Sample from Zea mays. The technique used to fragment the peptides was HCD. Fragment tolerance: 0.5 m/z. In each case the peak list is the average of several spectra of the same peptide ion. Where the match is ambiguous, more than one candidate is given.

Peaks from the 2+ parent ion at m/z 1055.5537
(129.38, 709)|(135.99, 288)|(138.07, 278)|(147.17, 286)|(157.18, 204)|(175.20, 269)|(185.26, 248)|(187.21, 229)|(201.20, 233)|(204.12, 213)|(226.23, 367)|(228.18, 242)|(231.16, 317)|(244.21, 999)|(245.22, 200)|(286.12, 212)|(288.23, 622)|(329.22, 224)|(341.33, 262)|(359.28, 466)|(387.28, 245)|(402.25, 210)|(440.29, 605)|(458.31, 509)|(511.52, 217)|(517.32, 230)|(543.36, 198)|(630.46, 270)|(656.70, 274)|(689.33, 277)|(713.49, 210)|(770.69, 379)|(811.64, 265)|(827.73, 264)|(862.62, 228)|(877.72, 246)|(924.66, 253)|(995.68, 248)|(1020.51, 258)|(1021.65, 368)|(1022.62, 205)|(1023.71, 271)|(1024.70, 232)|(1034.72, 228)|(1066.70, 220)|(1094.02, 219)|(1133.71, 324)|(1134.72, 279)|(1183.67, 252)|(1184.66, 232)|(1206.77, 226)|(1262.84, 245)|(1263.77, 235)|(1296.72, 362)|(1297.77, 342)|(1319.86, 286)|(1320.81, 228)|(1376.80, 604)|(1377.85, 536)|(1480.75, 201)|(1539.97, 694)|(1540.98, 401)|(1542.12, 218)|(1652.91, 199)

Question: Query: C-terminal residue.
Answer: K, that is, lysine.

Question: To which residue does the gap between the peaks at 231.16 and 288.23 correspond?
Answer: The separation is 57.07, consistent with glycine (G) at residue mass 57.02.

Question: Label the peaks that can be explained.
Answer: 147.17 = y1; 244.21 = y2; 517.32 = y4; 630.46 = y5; 995.68 = y8; 1066.70 = y9; 1262.84 = y11; 1319.86 = y12; 1376.80 = y13; 1539.97 = y14; 770.69 = y14^2; 1652.91 = y15; 862.62 = y16^2; 231.16 = b2; 288.23 = b3; 387.28 = b4; 458.31 = b5; 1480.75 = b15; 877.72 = b17^2; 226.23 = y2-H2O; 440.29 = b5-H2O; 359.28 = a4; 543.36 = a6; 1263.77 = y11 13C; 1320.81 = y12 13C; 1377.85 = y13 13C; 1540.98 = y14 13C

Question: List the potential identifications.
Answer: {"TEGVAIYGGPVAHEVLC[Carbamidomethyl]IPK": "99%"}

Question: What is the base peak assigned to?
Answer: The signal at m/z 244.21 corresponds to y2, namely the last 2 residues (PK), charge 1+.